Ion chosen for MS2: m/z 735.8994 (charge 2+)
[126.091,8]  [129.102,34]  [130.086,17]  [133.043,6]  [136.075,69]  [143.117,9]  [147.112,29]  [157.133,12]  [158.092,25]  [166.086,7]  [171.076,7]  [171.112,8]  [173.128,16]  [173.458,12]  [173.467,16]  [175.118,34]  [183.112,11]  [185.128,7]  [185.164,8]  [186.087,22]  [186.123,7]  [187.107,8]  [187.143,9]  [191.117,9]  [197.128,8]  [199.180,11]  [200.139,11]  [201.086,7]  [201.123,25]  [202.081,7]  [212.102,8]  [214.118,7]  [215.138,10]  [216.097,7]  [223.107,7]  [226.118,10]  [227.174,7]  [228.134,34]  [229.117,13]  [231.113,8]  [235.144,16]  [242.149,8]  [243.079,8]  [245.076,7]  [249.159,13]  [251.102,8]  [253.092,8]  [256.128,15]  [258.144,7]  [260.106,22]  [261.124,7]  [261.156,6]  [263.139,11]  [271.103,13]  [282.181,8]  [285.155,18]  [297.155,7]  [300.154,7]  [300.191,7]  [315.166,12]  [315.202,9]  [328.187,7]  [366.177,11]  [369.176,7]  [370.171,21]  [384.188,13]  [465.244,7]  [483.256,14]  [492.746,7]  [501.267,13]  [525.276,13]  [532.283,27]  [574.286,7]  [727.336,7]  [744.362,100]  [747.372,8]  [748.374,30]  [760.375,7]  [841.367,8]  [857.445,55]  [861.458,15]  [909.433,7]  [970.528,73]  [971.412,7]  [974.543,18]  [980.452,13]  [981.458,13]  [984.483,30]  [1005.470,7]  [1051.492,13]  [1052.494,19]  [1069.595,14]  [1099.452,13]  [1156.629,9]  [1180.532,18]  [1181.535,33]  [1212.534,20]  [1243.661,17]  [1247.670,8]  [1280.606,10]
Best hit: INSSVILPDNAATR - very high, 99%
Molecular formula: C62H107N19O22
Calculated mass: 1469.7838 Da
Precursor error: +0.3 ppm
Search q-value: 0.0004
Neutral mass: 1469.784 Da
Labelled peaks: 175.12 = y1; 532.28 = y5; 744.36 = y7; 857.45 = y8; 970.53 = y9; 1069.60 = y10; 1156.63 = y11; 1243.66 = y12; 228.13 = b2; 315.17 = b3; 501.27 = b5; 158.09 = y1-NH3; 727.34 = y7-NH3; 297.16 = b3-H2O; 384.19 = b4-H2O; 483.26 = b5-H2O; 200.14 = a2; 282.18 = SVI-H2O internal; 300.19 = SVI internal

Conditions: Mouse cecal microbial communities were incubated anaerobically in diluted medium with inulin, either unlabeled or uniformly 13C-labeled, to trace substrate assimilation into proteins by proteomic stable isotope probing. Samples were taken over a 24-hour time course (0–24 h) with biological replicates and analysed by label-free metaproteomics. Proteolysis was carried out with trypsin. The mass spectrometer used was Orbitrap Fusion, with HCD as the fragmentation method.